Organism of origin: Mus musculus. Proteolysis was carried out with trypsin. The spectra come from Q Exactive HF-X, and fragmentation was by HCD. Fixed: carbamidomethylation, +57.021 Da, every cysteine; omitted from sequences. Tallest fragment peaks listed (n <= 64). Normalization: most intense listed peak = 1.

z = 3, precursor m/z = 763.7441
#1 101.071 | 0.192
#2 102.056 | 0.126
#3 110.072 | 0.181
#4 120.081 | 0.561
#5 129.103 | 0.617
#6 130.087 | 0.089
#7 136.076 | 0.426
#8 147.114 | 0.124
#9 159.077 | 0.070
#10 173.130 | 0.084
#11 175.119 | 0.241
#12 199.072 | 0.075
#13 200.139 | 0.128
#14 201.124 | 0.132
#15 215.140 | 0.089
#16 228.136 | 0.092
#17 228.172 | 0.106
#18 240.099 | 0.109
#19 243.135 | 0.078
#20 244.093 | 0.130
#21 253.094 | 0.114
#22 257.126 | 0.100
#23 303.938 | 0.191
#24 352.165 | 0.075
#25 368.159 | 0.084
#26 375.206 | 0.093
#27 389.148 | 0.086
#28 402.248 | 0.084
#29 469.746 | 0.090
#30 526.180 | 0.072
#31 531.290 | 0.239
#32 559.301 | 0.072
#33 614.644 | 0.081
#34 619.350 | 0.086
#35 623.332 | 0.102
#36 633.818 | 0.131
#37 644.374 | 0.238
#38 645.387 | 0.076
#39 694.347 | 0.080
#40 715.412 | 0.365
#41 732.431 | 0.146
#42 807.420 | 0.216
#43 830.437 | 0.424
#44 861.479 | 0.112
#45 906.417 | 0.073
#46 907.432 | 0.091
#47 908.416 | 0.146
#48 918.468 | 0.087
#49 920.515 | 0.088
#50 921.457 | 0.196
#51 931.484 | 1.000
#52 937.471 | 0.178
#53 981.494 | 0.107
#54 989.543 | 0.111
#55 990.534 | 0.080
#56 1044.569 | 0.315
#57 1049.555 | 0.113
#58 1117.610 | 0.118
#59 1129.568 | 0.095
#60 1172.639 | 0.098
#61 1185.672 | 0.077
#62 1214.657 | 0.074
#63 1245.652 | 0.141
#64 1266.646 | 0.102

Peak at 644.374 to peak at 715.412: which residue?
The distance between the peaks is 71.038, which fits the residue mass of alanine (A), 71.037.

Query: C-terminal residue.
Arginine, i.e. R.

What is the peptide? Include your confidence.
VKLYDIEQQQITDALENIR
Confidence: 0.99

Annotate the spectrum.
y(1) at 175.119, y(3) at 402.248, y(4) at 531.290, y(5) at 644.374, y(6) at 715.412, y(7) at 830.437, y(8) at 931.484, y(9) at 1044.569, y(10) at 1172.639, b(2) at 228.172, b(5) at 619.350, b(6) at 732.431, b(7) at 861.479, b(8) at 989.543, b(9) at 1117.610, b(9) 2+ at 559.301, b(10) at 1245.652, b(10) 2+ at 623.332, b(18)-NH3 2+ at 1049.555, internal-NI-CO at 200.139, internal-IT at 215.140, internal-NI at 228.136, internal-IE at 243.135, internal-EN at 244.093, internal-QQ at 257.126, imm Q at 101.071, imm E at 102.056, imm Y at 136.076

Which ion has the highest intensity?
m/z: 931.484 | Ion: y(8) | Description: the last 8 residues (TDALENIR), charge 1+

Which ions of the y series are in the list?
y1, y3, y4, y5, y6, y7, y8, y9 and y10.

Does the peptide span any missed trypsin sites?
1, C-terminal to K2.